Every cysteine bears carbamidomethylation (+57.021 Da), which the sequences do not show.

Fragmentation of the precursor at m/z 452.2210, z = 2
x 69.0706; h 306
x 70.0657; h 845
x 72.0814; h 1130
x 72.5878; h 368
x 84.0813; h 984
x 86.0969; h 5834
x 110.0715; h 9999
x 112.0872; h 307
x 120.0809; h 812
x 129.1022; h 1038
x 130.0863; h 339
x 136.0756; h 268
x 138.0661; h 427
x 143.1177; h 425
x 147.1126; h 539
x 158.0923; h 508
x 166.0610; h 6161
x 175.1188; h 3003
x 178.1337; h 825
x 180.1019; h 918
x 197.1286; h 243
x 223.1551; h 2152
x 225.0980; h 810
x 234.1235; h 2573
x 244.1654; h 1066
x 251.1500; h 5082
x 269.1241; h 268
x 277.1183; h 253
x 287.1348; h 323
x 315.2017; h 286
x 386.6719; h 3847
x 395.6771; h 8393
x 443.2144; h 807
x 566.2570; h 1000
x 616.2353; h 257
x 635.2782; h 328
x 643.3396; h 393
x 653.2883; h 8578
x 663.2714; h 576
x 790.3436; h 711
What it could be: {"IHSDFER": 0.98}
Precursor mass error: +3.1 ppm
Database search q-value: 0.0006
Protein match: Ribosome-binding ATPase YchF (engD, L7VN22)
Organism: Thermoclostridium stercorarium
Precursor neutral mass: 902.427 Da
Order not shown by the fragments: D4-E6
Annotation: y(1) (175.1188), y(4) (566.2570), y(5) (653.2883), y(6) (790.3436), y(6)++ (395.6771), b(2) (251.1500), y(1)-NH3 (158.0923), y(2)-NH3 (287.1348), y(5)-H2O (635.2782), y(6)-H2O++ (386.6719), a(2) (223.1551), precursor-H2O++ (443.2144), internal HS (225.0980), internal FE (277.1183), imm. L/I (86.0969), imm. H (110.0715), imm. R-NH3 (112.0872), imm. F (120.0809)

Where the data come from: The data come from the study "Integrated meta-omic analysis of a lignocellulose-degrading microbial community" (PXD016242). The protease here was trypsin. The instrument was Q Exactive, and the fragmentation method was HCD.